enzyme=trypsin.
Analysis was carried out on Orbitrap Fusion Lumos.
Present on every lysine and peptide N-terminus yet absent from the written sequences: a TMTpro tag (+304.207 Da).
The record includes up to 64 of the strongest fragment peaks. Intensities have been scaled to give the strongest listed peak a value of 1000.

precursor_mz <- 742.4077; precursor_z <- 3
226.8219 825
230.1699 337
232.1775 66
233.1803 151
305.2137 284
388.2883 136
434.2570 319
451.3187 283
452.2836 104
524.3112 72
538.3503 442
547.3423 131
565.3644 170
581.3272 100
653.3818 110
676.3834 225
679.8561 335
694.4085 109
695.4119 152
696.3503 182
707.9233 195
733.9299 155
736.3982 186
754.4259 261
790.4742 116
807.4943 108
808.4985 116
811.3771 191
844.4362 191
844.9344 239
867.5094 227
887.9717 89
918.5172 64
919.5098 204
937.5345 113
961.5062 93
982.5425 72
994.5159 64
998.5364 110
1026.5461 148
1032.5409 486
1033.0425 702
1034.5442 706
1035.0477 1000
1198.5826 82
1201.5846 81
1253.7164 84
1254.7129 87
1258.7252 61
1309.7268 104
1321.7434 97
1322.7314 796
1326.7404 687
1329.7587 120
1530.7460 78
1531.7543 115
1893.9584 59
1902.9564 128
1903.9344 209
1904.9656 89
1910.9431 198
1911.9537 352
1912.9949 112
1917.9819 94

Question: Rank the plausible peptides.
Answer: FEDDKDITDSK, confident, 99%

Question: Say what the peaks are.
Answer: [(451.32, "y1"), (538.35, "y2"), (653.38, "y3"), (754.43, "y4"), (867.51, "y5"), (434.26, "y5++"), (982.54, "y6"), (707.92, "y7++"), (452.28, "b1"), (581.33, "b2"), (696.35, "b3"), (811.38, "b4"), (679.86, "b6++"), (736.40, "b7++"), (844.44, "b9++"), (305.21, "whole tag"), (844.93, "b9++ isotope")]

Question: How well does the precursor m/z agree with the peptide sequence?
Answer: The calculated m/z is 742.4088, so the error is -1.4 ppm.

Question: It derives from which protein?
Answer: DUF3570 domain-containing protein (Bd0652, Q6MQ34), residues 70 to 80.